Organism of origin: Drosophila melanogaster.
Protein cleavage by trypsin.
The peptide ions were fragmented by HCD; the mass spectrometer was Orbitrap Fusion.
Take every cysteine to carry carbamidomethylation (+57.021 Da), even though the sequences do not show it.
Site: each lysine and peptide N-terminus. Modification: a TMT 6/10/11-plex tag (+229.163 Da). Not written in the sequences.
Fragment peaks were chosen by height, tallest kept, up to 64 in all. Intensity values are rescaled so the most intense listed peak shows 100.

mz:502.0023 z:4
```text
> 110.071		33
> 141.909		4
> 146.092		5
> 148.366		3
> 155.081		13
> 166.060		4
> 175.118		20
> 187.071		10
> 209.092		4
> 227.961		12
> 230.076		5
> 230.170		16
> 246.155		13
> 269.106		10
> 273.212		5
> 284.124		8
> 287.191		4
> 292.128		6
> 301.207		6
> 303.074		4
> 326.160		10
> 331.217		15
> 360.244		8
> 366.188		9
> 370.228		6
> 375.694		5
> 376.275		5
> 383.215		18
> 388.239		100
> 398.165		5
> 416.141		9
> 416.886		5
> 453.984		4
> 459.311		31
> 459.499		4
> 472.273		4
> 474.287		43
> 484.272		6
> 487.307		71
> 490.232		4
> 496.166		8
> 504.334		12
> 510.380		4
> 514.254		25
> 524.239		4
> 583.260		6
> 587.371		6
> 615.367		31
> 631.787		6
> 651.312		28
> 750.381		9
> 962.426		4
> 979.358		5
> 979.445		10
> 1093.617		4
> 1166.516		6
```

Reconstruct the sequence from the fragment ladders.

The precursor ion (m/z 502.0023, charge 4+) has a neutral mass of 2003.980 Da.

Take water plus a proton (19.018) as the start and read the y series from the C-terminus:
y1 175.118: +156.100 = R
y2 246.155: +71.037 = A
y3 383.215: +137.060 = H
y4 514.254: +131.039 = M
y5 651.312: +137.058 = H
y6 750.381: +99.069 = V
y8 979.445: +229.064 = possibly D + N (order not shown)
Subtract the last y ion from the whole peptide (MH+): 1025.54 = a gap of unknown composition

With a proton (1.007) as the starting point, the b ladder from the N-terminus reads:
b1 331.217: +330.210 = T with the terminal +229.16
b2 388.239: +57.022 = G
b3 487.307: +99.068 = V
b4 615.367: +128.060 = Q

b 615.367 plus y 979.445 differs from the neutral mass plus two protons by 411.18 = a gap of unknown composition

Combined: TGVQ[411.18][229.064]VHMHAR. These steps give only the mass of each gap.

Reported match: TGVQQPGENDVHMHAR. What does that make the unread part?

Gap 411.18 -> QPGE (411.175)
Gap 229.064 -> ND (229.070)
The whole peptide comes to 2003.980 Da, against 2003.980 measured.

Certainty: 99%
Assignments: y1 = 175.12, y2 = 246.16, y3 = 383.22, y4 = 514.25, y5 = 651.31, y5²⁺ = 326.16, y6 = 750.38, y6²⁺ = 375.69, y8 = 979.45, y8²⁺ = 490.23, y10²⁺ = 583.26, y11²⁺ = 631.79, b1 = 331.22, b2 = 388.24, b3 = 487.31, b4 = 615.37, y3-NH3 = 366.19, y8-NH3 = 962.43, b2-H2O = 370.23, a2 = 360.24, a3 = 459.31, a4 = 587.37, int. PG = 155.08, int. GE = 187.07, int. ND = 230.08, int. HM = 269.11, int. PGE = 284.12, int. PGEN = 398.17, int. GEND = 416.14, Imm-H = 110.07, whole tag = 230.17